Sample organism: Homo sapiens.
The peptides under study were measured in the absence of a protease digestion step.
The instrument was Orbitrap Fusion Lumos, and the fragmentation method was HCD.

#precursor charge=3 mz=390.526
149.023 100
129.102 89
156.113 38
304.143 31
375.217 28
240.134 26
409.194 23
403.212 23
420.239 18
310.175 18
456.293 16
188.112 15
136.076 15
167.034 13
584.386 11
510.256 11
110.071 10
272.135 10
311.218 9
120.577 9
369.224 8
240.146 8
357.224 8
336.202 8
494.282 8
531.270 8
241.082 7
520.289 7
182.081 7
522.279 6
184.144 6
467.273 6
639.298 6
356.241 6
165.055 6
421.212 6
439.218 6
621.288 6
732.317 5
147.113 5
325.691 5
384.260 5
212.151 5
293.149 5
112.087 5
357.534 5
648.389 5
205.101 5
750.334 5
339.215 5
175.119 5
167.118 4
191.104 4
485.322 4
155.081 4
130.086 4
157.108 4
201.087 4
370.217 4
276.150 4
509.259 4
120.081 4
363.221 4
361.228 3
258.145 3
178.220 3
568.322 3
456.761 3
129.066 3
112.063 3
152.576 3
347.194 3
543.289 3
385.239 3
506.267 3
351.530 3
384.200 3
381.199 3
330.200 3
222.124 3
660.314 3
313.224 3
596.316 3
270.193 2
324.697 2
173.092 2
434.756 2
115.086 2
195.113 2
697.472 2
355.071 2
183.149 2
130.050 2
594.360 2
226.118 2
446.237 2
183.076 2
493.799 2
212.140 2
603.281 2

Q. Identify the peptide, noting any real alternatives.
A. RM[+15.9949]VQEAEKY, probability 99%

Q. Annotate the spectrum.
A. 112.087 (immonium R-NH3); 136.076 (immonium Y); 152.576 (b2++); 182.081 (y1); 240.146 (b2-CH4SO); 276.150 (a2); 293.149 (y2-NH3); 304.143 (b2); 310.175 (y2); 339.215 (b3-CH4SO); 375.217 (a3); 403.212 (b3); 421.212 (y3-H2O); 439.218 (y3); 467.273 (b4-CH4SO); 510.256 (y4); 531.270 (b4); 596.316 (b5-CH4SO); 621.288 (y5-H2O); 639.298 (y5); 660.314 (b5); 750.334 (y6-NH3)

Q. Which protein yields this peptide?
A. Heat shock cognate 71 kDa protein (HSPA8, P11142), residues 517 to 525; it is shared, with other genes numbering 1.

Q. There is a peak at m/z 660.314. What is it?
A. Identity of m/z 660.314: b5 - the first 5 residues (RMVQE), charge 1+.